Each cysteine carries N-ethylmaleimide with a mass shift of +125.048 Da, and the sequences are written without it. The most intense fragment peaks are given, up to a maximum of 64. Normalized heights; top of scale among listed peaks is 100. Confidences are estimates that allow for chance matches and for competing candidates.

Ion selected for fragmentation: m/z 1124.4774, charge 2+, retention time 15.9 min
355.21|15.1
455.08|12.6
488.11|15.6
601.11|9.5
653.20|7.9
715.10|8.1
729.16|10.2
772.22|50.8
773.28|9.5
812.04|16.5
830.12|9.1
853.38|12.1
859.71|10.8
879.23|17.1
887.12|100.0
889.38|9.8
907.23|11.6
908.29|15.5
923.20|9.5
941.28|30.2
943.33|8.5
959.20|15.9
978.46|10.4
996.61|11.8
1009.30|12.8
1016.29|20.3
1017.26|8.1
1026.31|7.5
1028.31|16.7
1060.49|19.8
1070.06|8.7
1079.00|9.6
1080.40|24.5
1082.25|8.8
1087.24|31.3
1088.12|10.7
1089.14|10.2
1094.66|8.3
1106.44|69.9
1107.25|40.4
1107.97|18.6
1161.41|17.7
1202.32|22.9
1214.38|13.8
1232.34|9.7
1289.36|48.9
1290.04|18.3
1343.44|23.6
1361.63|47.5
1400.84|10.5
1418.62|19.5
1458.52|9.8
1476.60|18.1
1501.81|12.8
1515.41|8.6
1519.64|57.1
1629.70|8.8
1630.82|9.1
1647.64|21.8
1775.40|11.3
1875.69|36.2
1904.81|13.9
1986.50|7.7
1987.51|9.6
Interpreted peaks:
y4+	488.11
y6+	715.10
y7+	772.22
y8+	887.12
y9+	1016.29
y10+	1087.24
y11+	1202.32
y12+	1289.36
y13+	1418.62
y14+	1519.64
y17+	1904.81
b8+	729.16
b9+	830.12
b10+	959.20
b12+	1161.41
b13+	1232.34
b14+	1361.63
b15+	1476.60
b19+	1875.69
y3-H2O+	355.21
b6-H2O+	455.08
b10-H2O+	941.28
b11-H2O+	1028.31
b13-H2O+	1214.38
b14-H2O+	1343.44
b15-H2O+	1458.52
b16-H2O+	1515.41
b20-H2O+	1986.50
b7+ or y5+	601.11
b17-H2O+ or y15-H2O+	1629.70
y15+ or b17+	1647.64
y7+ M+1	773.28
y9+ M+1	1017.26
y10+ M+1	1088.12
b20-H2O+ M+1	1987.51
Leading candidate: GGSAAEQQTESDAEN(deam)GNLDEPK (confident)
Formula: C88H138N26O43; Theoretical neutral mass: 2246.9411 Da; Error: -0.4 ppm; Cleavages seen: 12 of 21; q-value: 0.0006; Stretches of unproven order: G1-A5, E6-Q8, N17-L18, E20-K22

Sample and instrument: Proteolysis: trypsin. Note that the data were acquired on Orbitrap Fusion Lumos with CID fragmentation. Fragment tolerance: 0.5 m/z.